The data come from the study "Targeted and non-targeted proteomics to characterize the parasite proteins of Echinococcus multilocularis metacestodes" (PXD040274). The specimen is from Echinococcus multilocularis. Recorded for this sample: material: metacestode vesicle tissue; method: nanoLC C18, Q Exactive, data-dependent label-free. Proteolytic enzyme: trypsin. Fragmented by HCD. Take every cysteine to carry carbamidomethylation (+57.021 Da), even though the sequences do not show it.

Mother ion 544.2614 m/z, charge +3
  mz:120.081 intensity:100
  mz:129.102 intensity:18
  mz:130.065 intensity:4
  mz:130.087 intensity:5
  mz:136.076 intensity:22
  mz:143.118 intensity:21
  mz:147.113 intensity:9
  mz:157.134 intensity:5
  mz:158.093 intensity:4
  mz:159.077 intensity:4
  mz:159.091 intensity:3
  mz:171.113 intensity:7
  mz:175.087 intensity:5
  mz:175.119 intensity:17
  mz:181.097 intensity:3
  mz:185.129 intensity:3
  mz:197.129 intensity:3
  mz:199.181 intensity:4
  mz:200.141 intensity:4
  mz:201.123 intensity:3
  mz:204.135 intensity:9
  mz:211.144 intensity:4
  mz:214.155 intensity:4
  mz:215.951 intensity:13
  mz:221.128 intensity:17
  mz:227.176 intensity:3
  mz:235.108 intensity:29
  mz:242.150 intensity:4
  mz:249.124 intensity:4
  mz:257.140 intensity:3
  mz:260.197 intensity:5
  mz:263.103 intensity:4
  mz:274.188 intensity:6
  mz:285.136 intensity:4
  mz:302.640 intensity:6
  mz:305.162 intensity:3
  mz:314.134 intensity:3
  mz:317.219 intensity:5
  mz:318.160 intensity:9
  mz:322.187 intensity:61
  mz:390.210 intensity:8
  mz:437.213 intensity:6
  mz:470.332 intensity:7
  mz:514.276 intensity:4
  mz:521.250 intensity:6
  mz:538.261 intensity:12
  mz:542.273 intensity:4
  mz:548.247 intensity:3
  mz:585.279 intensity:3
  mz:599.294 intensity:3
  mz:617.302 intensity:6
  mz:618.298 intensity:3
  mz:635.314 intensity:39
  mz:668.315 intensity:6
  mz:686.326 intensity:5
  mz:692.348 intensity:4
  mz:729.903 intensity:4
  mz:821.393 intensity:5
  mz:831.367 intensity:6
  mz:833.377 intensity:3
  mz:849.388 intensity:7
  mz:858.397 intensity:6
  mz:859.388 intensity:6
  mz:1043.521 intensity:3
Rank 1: TGVFHGSYFPTDFR
Assignment confidence: 0.99
Elemental formula: C77H103N19O21 | Matched intensity: 60% | Cleavages seen: 10 of 13 | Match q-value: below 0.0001 | Protein: TonB box domain containing protein (EmuJ_001158400, A0A068YGR0) | Species: Echinococcus multilocularis | Neutral mass: 1629.762 Da
Fragment matches:
  mz:120.081 intensity:100 label:imm F
  mz:129.102 intensity:18 label:none
  mz:130.065 intensity:4 label:none
  mz:130.087 intensity:5 label:none
  mz:136.076 intensity:22 label:imm Y
  mz:143.118 intensity:21 label:none
  mz:147.113 intensity:9 label:none
  mz:157.134 intensity:5 label:none
  mz:158.093 intensity:4 label:y1-NH3
  mz:159.077 intensity:4 label:b2
  mz:159.091 intensity:3 label:none
  mz:171.113 intensity:7 label:none
  mz:175.087 intensity:5 label:none
  mz:175.119 intensity:17 label:y1
  mz:181.097 intensity:3 label:none
  mz:185.129 intensity:3 label:none
  mz:197.129 intensity:3 label:none
  mz:199.181 intensity:4 label:none
  mz:200.141 intensity:4 label:none
  mz:201.123 intensity:3 label:none
  mz:204.135 intensity:9 label:none
  mz:211.144 intensity:4 label:none
  mz:214.155 intensity:4 label:none
  mz:215.951 intensity:13 label:none
  mz:221.128 intensity:17 label:none
  mz:227.176 intensity:3 label:none
  mz:235.108 intensity:29 label:internal-DF-CO
  mz:242.150 intensity:4 label:none
  mz:249.124 intensity:4 label:none
  mz:257.140 intensity:3 label:internal-FH-CO
  mz:260.197 intensity:5 label:none
  mz:263.103 intensity:4 label:internal-DF
  mz:274.188 intensity:6 label:none
  mz:285.136 intensity:4 label:internal-FH
  mz:302.640 intensity:6 label:none
  mz:305.162 intensity:3 label:y2-NH3
  mz:314.134 intensity:3 label:internal-PTD
  mz:317.219 intensity:5 label:none
  mz:318.160 intensity:9 label:y5++
  mz:322.187 intensity:61 label:y2
  mz:390.210 intensity:8 label:none
  mz:437.213 intensity:6 label:y3
  mz:470.332 intensity:7 label:none
  mz:514.276 intensity:4 label:a5
  mz:521.250 intensity:6 label:none
  mz:538.261 intensity:12 label:y4
  mz:542.273 intensity:4 label:b5
  mz:548.247 intensity:3 label:none
  mz:585.279 intensity:3 label:none
  mz:599.294 intensity:3 label:b6
  mz:617.302 intensity:6 label:y5-H2O
  mz:618.298 intensity:3 label:none
  mz:635.314 intensity:39 label:y5
  mz:668.315 intensity:6 label:b7-H2O
  mz:686.326 intensity:5 label:b7
  mz:692.348 intensity:4 label:none
  mz:729.903 intensity:4 label:none
  mz:821.393 intensity:5 label:a8
  mz:831.367 intensity:6 label:none
  mz:833.377 intensity:3 label:none
  mz:849.388 intensity:7 label:b8
  mz:858.397 intensity:6 label:none
  mz:859.388 intensity:6 label:none
  mz:1043.521 intensity:3 label:none